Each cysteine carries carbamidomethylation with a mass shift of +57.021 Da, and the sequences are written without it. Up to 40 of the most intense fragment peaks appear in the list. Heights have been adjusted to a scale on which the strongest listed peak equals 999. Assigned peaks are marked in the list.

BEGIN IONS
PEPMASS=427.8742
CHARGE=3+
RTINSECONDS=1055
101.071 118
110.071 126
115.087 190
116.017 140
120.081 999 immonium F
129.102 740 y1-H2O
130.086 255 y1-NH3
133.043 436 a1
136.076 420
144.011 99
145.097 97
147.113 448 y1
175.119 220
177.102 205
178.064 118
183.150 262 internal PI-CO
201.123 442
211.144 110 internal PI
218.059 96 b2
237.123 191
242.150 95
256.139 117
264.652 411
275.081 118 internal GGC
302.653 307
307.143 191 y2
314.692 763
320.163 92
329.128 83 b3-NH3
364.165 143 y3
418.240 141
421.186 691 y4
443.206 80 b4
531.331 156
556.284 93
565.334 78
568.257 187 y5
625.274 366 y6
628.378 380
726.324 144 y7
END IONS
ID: CGKPITGFGGCK, 0.99
Modifications: only the fixed ones
Monoisotopic mass: 1280.6006 Da
Mass error: +0.2 ppm
Intensity explained: 52%
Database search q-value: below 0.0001
Order not shown by the fragments: C1-G2, K3-P4

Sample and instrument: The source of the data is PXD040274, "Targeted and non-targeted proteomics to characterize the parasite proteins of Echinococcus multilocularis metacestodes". Species sampled: Echinococcus multilocularis. Recorded for this sample: material: metacestode vesicle tissue; method: nanoLC C18, Q Exactive, data-dependent label-free. Proteolytic enzyme: trypsin. The experiment used HCD for fragmentation.